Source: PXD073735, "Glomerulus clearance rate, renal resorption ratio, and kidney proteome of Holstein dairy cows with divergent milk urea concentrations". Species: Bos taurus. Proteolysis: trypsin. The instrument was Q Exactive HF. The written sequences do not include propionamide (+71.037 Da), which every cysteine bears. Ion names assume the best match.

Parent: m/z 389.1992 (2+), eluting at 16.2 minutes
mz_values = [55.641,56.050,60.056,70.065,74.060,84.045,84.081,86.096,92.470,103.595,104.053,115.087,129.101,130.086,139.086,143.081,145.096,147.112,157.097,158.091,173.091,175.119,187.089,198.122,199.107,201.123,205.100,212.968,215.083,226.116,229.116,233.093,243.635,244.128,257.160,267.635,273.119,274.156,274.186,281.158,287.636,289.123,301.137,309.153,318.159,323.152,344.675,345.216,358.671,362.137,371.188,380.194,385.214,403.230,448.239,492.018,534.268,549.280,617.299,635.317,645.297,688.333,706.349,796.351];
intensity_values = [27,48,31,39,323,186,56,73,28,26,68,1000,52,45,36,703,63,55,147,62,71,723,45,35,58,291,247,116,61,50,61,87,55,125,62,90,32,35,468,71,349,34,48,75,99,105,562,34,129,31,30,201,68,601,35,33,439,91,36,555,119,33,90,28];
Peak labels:
175.119,y1+ +R
274.186,y2+ +V
403.230,y3+ +E
534.268,y4+ +M
267.635,y4++
635.317,y5+ +T
318.159,y5++
706.349,y6+ +A
143.081,b2+ +AA
244.128,b3+ +T
158.091,y1-NH3+
257.160,y2-NH3+
385.214,y3-H2O+
617.299,y5-H2O+
309.153,y5-H2O++
344.675,y6-H2O++
226.116,b3-H2O+
115.087,a2+
380.194,p-H2O++
145.096,internal AT-CO
173.091,internal AT
201.123,internal EV-CO
205.100,internal TM-CO
215.083,internal TM-H2O
229.116,internal EV
233.093,internal TM
362.137,internal TME
74.060,immonium T
84.045,immonium E-H2O
104.053,immonium M
Candidates, best first: {"AATMEVR": "99%"}
Explained intensity: 77%
Cleavages seen: 6 of 6
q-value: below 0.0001
Source protein: Epiplakin 1 (EPPK1, A0A3Q1LMV9)